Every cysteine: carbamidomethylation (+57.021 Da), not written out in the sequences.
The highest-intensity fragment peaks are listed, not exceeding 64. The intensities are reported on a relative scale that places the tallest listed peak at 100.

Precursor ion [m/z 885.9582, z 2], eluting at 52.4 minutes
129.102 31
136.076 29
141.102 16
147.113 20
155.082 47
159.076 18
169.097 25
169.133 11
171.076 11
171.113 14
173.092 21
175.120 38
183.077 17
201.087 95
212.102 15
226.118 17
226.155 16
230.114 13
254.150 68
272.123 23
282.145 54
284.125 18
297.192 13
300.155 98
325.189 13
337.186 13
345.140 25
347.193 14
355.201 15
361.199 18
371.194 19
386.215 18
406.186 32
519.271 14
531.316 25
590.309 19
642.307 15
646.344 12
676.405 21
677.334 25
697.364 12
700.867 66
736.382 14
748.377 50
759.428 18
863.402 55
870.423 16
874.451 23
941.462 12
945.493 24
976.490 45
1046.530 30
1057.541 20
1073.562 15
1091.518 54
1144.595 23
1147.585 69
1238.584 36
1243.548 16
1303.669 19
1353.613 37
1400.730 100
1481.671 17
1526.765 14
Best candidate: EAVAPGVTTADLDALAEK
Probability: 99%
Mods: none
Elemental formula: C76H127N19O29
Calculated monoisotopic mass: 1769.9047 Da
Precursor error: -1.6 ppm
Share of listed intensity explained: 54%
Bond coverage: 13 of 17
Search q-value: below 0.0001
Residues whose order the peaks leave open: E1-A2, G6-V7, A14-L15, A16-E17
Annotated peaks: 1400.730 (y14+), 300.155 (b3+), 201.087 (b2+), 1147.585 (y11+), 254.150 (int. PGV), 700.867 (y14++), 282.145 (b3-H2O+), 155.082 (int. PG), 129.102 (y1-H2O+), 1046.530 (y10+), 169.097 (int. AP), 531.316 (y5+), 945.493 (y9+), 874.451 (y8+), 173.092 (a2+), 147.113 (y1+), 371.194 (b4+), 1303.669 (y13+), 759.428 (y7+), 183.077 (b2-H2O+), 226.118 (int. APG), 141.102 (int. AP-CO), 171.113 (int. AV), 736.382 (y15++), 347.193 (y3+), 325.189 (int. VAPG), 646.344 (y6+)

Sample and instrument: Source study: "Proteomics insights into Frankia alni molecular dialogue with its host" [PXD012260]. Species sampled: Frankia alni ACN14a. The sample: strain: ACN14a. The proteins were cleaved with trypsin. These spectra were measured on Q Exactive.